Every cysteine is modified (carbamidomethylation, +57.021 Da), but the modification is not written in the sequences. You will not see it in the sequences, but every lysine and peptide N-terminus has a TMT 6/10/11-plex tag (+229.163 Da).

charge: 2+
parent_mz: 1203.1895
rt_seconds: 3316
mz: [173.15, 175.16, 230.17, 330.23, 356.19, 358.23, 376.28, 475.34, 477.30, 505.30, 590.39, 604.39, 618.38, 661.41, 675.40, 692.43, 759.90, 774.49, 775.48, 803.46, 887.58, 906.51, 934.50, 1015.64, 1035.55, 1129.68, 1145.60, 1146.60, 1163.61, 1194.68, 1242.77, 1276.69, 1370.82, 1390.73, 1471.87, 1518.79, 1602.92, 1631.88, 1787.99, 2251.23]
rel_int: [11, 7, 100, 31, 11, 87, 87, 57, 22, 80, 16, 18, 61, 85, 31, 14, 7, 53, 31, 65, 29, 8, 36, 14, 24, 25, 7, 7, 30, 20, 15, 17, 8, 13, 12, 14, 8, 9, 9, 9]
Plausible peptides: {"QFLGQMTQLNQLLGEVK": "secure"}
Mods: only the fixed ones
Theoretical neutral mass: 2404.3554 Da
Precursor mass error: +3.8 ppm
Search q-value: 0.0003
Source protein: Thrombospondin-4 (THBS4, P35443)
Residues the ladder does not order: none
Marked peaks: intact tag at 230.17, a1 at 330.23, int. QLN at 356.19, b1 at 358.23, y1 at 376.28, y2 at 475.34, a2 at 477.30, b2 at 505.30, a3 at 590.39, y3 at 604.39, b3 at 618.38, y4 at 661.41, b4 at 675.40, y5 at 774.49, b5 at 803.46, y6 at 887.58, a6 at 906.51, b6 at 934.50, y7 at 1015.64, b7 at 1035.55, y8 at 1129.68, b8-H2O at 1145.60, b8-H2O M+1 at 1146.60, b8 at 1163.61, precursor-NH3²⁺ at 1194.68, y9 at 1242.77, b9 at 1276.69, y10 at 1370.82, b10 at 1390.73, y11 at 1471.87, b11 at 1518.79, y12 at 1602.92, b12 at 1631.88, y14 at 1787.99

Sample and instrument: The sample material stems from Homo sapiens. Sample details: run type: fraction series; material: synovial tissue; mixed groups: rheumatoid arthritis pools and osteoarthritis pools; extract: high pH reversed-phase peptide fraction. Protein cleavage by trypsin. Spectra from Q Exactive, fragmentation method HCD.